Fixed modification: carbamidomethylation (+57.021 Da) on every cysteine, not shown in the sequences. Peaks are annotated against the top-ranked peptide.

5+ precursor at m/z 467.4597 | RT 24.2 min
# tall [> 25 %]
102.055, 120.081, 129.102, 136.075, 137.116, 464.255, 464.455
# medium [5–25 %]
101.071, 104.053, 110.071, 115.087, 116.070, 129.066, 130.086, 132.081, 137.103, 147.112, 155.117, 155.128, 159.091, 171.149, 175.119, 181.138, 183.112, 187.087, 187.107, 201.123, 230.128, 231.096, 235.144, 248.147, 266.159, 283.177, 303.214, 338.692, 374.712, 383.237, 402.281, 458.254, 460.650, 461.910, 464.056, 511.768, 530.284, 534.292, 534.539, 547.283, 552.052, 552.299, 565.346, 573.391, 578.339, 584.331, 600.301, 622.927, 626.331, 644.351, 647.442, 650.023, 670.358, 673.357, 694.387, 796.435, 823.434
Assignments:
- 175.119: y1
- 303.214: y2
- 402.281: y3
- 565.346: y4
- 283.177: y4²⁺
- 694.387: y5
- 823.434: y6
- 511.768: y8²⁺
- 547.283: y9²⁺
- 650.023: y17³⁺
- 338.692: y5-H2O²⁺
- 183.112: b2-NH3
- 464.056: p-NH3⁵⁺
- 101.071: immonium Q
- 102.055: immonium E
- 136.075: immonium Y
- 159.091: immonium W
- 464.255: p-NH3⁵⁺ iso1
- 464.455: p-NH3⁵⁺ iso2
What it could be: {"KAWGGKKENLKAAQEEYVKR": "strong, 90%"}
Mods: none
Precursor mass error: -1.3 ppm
Backbone bonds with an ion: 9 of 19
From protein: Fructose-bisphosphate aldolase A (ALDOA, P04075)
Position in protein: 312-331
Precursor neutral mass: 2332.262 Da
Residues the ladder does not order: K1-W3, G4-K11, A13-Q14

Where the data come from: The sample analysed here came from Homo sapiens. Recorded for this sample: material: cell lysate; method: SILAC, Q Exactive; silac pair: MCF-10A vs MCF-7. Frag. method: HCD.